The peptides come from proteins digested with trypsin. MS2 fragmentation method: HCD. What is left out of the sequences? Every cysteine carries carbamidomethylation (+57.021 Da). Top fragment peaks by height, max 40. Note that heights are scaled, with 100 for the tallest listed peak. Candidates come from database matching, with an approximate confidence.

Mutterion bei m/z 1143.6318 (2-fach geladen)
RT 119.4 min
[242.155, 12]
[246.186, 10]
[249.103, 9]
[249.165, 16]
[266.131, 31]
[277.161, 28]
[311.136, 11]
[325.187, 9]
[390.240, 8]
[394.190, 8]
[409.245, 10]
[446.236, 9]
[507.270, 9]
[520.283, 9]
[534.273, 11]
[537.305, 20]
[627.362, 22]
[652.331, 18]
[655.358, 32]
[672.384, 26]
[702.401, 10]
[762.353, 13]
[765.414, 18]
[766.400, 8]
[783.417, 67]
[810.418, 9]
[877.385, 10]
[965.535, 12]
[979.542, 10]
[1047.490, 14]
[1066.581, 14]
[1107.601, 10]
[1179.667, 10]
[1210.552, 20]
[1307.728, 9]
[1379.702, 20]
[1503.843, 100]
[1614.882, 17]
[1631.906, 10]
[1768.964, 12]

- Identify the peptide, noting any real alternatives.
  YLLQHQPVQLTSLLDQYVK - 0.99

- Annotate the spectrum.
  1503.843: y(13) | 783.417: b(6) | 655.358: b(5) | 627.362: a(5) | 537.305: y(4) | 765.414: y(6) | 652.331: y(5) | 1614.882: y(14)-NH3 | 1066.581: y(9) | 965.535: y(8) | 1768.964: y(15) | 409.245: y(3) | 979.542: b(8) | 1179.667: y(10) | 1631.906: y(14) | 1107.601: b(9) | 507.270: int. LQHQ | 1307.728: y(11) | 520.283: y(4)-NH3 | 325.187: int. QPV | 390.240: b(3)